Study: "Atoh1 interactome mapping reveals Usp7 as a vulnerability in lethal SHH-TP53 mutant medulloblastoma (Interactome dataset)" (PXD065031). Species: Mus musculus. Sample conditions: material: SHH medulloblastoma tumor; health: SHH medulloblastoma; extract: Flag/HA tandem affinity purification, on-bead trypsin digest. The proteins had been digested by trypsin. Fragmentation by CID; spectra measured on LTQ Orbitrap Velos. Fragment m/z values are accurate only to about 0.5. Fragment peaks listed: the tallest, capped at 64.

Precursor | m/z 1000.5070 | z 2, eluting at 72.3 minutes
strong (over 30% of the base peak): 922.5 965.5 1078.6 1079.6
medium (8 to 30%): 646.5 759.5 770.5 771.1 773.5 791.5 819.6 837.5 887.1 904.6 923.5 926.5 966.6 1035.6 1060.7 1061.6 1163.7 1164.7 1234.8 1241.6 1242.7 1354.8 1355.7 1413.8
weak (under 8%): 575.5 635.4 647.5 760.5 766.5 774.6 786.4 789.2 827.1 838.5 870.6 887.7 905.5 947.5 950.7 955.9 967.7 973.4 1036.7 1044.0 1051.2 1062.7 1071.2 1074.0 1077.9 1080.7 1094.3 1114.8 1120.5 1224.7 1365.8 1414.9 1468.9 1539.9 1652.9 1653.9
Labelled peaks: 646.5 is y6+; 759.5 is y7+ +I; 922.5 is y8+ +Y; 1035.6 is y9+ +I; 1163.7 is y10+ +Q; 1234.8 is y11+ +A; 1365.8 is y12+ +M; 635.4 is b5+; 766.5 is b6+ +M; 837.5 is b7+ +A; 965.5 is b8+ +Q; 1078.6 is b9+ +I; 1241.6 is b10+ +Y; 1354.8 is b11+ +I; 1468.9 is b12+ +N; 1539.9 is b13+ +A; 1652.9 is b14+ +L; 904.6 is y8-H2O+; 819.6 is b7-H2O+; 947.5 is b8-H2O+; 1060.7 is b9-H2O+; 1224.7 is b10-NH3+; 647.5 is y6+ iso1; 760.5 is y7+ iso1; 838.5 is b7+ iso1; 923.5 is y8+ iso1; 966.6 is b8+ iso1; 1036.7 is y9+ iso1; 1079.6 is b9+ iso1; 1164.7 is y10+ iso1; 1242.7 is b10+ iso1; 1355.7 is b11+ iso1; 1653.9 is b14+ iso1
Assignment: YETLQMAQIYINALSEL
Match confidence: near certain
Could also be: none found
PTMs: none; Monoisotopic mass: 1998.9972 Da; Backbone bonds with an ion: 10 of 16; Precursor neutral mass: 1998.999 Da; Stretches of unproven order: Y1-Q5, S15-L17